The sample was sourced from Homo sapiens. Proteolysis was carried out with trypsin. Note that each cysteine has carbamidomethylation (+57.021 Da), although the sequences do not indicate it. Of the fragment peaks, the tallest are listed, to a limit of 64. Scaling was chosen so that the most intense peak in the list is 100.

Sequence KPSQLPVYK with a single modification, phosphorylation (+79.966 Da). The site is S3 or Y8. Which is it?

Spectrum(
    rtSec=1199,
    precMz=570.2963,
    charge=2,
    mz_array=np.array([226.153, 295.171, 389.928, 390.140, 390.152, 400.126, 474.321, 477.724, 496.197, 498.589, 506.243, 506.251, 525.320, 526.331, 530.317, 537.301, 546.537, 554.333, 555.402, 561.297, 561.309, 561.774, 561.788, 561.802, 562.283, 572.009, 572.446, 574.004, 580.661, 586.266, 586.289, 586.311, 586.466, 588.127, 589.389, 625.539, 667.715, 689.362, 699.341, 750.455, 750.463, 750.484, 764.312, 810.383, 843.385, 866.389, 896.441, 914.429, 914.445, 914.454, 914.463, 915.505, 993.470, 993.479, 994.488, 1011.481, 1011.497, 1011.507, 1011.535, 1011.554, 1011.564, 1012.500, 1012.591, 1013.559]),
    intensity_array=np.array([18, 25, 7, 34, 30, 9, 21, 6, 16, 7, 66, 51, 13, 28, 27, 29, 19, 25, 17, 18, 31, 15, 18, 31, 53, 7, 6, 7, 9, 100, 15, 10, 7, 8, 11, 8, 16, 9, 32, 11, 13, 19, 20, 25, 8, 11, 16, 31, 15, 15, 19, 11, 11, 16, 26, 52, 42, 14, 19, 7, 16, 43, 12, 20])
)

The modification resides on Y8; written in full, KPSQLPVY(ph)K. Ion(s) y_2 at 390.140, y_4 at 586.266 and y_5 at 699.341: match for Y8, no match for S3.

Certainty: secure
Labelled peaks:
226.153,b_2
295.171,b_3-H2O
390.140,y_2
506.251,y_8++
537.301,b_5-NH3
554.333,b_5
561.297,p-H2O++
561.788,p-NH3++
586.266,y_4
699.341,y_5
750.455,b_7
810.383,y_6-NH3
896.441,y_7-H2O
914.445,y_7
993.479,b_8
1011.497,y_8